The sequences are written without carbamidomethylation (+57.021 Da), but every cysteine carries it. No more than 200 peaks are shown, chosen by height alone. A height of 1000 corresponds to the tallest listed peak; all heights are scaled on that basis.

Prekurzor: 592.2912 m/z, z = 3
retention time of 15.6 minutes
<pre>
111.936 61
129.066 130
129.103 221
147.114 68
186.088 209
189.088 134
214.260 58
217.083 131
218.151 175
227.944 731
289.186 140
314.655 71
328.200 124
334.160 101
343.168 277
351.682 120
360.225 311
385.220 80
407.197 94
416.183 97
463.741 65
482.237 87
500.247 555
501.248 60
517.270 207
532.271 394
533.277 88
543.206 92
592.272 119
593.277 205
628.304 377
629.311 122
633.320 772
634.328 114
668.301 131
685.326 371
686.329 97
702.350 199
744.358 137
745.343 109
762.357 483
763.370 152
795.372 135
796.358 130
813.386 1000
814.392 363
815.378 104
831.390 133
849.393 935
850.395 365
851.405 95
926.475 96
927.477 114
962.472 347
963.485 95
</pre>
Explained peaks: internal-GA at 129.07, y1-H2O at 129.10, y1 at 147.11, internal-QG at 186.09, internal-SE-CO at 189.09, internal-SE at 217.08, y2 at 218.15, y3 at 289.19, b7^2 at 314.66, b4 at 328.20, b8-H2O^2 at 334.16, b8^2 at 343.17, y4 at 360.23, b5 at 385.22, b9^2 at 407.20, b10^2 at 463.74, b6-H2O at 482.24, b6 at 500.25, b6+i at 501.25, y6 at 532.27, y6+i at 533.28, b7 at 628.30, b7+i at 629.31, y7 at 633.32, y7+i at 634.33, b8-NH3 at 668.30, b8 at 685.33, b8+i at 686.33, y8-H2O at 744.36, y8-NH3 at 745.34, y8 at 762.36, y17^2 at 795.37, b9-NH3 at 796.36, b9 at 813.39, b9+i at 814.39, y18-NH3^2 at 815.38, y9-H2O at 831.39, y9 at 849.39, y9+i at 850.40, y9+2i at 851.41, b10 at 926.48, y10 at 962.47
Top candidate: KGAAGDQGQLSETGDAAAK, probability 0.99
Mods: none; Precursor mass error: +1.4 ppm; From protein: B-cell receptor-associated protein (Bcap31, A0AAX6SFM9); Taxon: Heterocephalus glaber; Observed mass: 1773.852 Da

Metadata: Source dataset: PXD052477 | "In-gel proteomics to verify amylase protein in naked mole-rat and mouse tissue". Species in the dataset: Mus musculus and Heterocephalus glaber. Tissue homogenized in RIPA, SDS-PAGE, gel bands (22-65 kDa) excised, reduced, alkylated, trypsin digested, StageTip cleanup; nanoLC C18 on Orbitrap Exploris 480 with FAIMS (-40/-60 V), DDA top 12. Sample details: extract: in-gel tryptic digest. The protein sample was treated with trypsin for digestion. Instrument: Orbitrap Exploris 480, HCD.